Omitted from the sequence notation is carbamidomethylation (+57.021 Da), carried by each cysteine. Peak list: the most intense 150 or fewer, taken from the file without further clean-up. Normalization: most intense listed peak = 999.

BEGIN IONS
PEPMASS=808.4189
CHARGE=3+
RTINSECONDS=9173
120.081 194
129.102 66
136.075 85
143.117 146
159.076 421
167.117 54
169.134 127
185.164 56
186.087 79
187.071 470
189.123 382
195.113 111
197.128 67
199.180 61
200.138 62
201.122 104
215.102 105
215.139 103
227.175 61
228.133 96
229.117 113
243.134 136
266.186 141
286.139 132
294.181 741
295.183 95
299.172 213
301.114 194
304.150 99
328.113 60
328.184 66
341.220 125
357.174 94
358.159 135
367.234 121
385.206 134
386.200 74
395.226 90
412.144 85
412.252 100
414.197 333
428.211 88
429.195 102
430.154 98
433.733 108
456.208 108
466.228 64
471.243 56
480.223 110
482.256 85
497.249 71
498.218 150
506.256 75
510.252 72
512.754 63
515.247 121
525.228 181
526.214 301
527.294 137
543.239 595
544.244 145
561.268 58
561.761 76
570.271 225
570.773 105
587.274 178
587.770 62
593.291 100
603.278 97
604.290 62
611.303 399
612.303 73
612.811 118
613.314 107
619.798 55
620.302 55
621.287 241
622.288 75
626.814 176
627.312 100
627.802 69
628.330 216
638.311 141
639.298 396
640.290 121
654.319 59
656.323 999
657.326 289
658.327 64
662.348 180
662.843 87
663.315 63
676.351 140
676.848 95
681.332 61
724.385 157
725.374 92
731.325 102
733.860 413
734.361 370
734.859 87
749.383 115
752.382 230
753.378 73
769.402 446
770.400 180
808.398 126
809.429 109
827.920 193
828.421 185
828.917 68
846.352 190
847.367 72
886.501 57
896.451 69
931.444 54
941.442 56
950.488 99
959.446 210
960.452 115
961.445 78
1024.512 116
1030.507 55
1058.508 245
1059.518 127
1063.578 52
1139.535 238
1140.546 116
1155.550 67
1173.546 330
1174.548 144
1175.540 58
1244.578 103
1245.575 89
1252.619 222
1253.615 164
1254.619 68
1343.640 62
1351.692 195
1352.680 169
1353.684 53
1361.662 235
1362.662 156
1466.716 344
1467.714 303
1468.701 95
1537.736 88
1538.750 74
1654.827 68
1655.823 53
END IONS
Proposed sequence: IEDANLIPPVPDDKFQDLVDAV, strong, 90%
Error: +3.3 ppm | Share of listed intensity explained: 43% | Cleavages seen: 9 of 21 | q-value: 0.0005 | Species: Homo sapiens | Measured neutral mass: 2422.235 Da | Specificity: one end was not made by the enzyme | Order not fixed by the main ion series: I1-E2, P8-V10, P11-V19, A21-V22
Matched peaks:
656.323	b6
294.181	int(PPV)
543.239	b5
769.402	b7
639.298	b6-NH3
189.123	y2
414.197	int(DANL)
526.214	b5-NH3
657.326	b6 13C
621.287	int(PPVPDD)
1361.662	y12
752.382	b7-NH3
628.330	a6
299.172	int(ANL)
120.081	imm(F)
301.114	int(DAN)
827.920	y15²⁺
828.421	y15²⁺ 13C
525.228	b5-H2O
770.400	b7 13C
1362.662	y12 13C
544.244	b5 13C
638.311	b6-H2O
243.134	b2
358.159	b3
385.206	y4-H2O
286.139	y3-H2O
341.220	int(NLI)
515.247	a5
456.208	int(PDDK)
215.139	a2
429.195	b4
412.252	int(ANLI)
304.150	y3
430.154	int(EDAN)
603.278	int(PDDKF)
295.183	int(PPV) 13C
357.174	int(QDL)
506.256	int(PPVPD)
622.288	int(PPVPDD) 13C
1654.827	y15
828.917	y15²⁺ 13C2
328.184	int(DLV)
658.327	b6 13C2
1343.640	y12-H2O
681.332	y12²⁺
328.113	int(PDD)
1655.823	y15 13C

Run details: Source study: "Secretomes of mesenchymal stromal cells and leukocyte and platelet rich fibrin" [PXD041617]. Sample from Homo sapiens. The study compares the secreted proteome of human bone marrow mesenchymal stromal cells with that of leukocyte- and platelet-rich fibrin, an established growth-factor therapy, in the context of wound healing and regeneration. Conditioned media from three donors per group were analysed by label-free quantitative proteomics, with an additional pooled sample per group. Experimental condition: material: L-PRF conditioned medium; extract: conditioned medium, 3 kDa ultrafiltration. Proteolysis: trypsin. For these measurements the instrument was LTQ Orbitrap Elite and fragmentation was done by HCD.